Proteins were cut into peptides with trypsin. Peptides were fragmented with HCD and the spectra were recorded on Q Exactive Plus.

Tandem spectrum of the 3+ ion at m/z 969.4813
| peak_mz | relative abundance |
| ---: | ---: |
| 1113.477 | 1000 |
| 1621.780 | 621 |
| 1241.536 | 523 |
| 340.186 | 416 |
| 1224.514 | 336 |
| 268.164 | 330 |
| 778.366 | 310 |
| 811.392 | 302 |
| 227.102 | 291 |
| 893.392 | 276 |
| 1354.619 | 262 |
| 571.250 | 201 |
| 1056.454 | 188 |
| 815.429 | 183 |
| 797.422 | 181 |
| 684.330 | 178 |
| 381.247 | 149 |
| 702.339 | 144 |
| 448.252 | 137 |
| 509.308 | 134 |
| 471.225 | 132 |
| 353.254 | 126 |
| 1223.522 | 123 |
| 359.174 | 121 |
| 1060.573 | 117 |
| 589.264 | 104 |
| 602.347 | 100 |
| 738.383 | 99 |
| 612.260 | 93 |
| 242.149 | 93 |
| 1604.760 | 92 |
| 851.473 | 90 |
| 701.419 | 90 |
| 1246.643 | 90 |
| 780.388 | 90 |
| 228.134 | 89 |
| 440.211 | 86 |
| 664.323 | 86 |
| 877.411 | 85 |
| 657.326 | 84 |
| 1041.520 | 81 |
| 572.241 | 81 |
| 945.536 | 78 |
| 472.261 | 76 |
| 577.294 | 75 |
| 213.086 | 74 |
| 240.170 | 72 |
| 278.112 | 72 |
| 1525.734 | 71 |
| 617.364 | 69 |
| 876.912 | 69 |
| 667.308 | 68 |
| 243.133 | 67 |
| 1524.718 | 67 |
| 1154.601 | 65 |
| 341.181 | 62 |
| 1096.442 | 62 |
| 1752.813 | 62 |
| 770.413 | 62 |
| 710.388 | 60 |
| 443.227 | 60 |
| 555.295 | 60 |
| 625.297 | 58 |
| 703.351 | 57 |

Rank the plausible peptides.
  ETLNMLLPEIMPGLIQGYDNSESSVR 99%

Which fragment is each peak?
1113.477	y10
1621.780	y15
1241.536	y11
340.186	internal LPE
1224.514	y11-NH3
268.164	internal PGL
778.366	y7
811.392	y15 2+
227.102	internal PE
893.392	y8
1354.619	y12
571.250	b5-H2O
1056.454	y9
815.429	b7
797.422	b7-H2O
684.330	b6-H2O
381.247	internal PGLI
448.252	y4
509.308	internal PGLIQ
471.225	internal PEIM
1223.522	y11-H2O
359.174	internal LNM
589.264	b5
612.260	y11-H2O 2+
242.149	internal IQ
1604.760	y15-NH3
228.134	internal LN
440.211	b4-H2O
664.323	y6
877.411	y16 2+ 13C
1041.520	b9
572.241	b5-NH3
472.261	internal LNML
577.294	y5
213.086	b2-H2O
1525.734	y14 13C
876.912	y16 2+
243.133	internal EI
1524.718	y14
1154.601	b10
1096.442	y10-NH3
1752.813	y16
625.297	internal PEIMPG

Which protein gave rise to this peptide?
CLIP-associating protein 2 (Clasp2, Q8BRT1), residues 1204 to 1229.

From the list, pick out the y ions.
y4, y5, y6, y7, y8, y9, y10, y11, y12, y14, y15 and y16.

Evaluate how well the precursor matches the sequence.
The mass error is +0.7 ppm, as the calculated m/z is 969.4807.

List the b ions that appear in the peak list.
b5, b7, b9 and b10.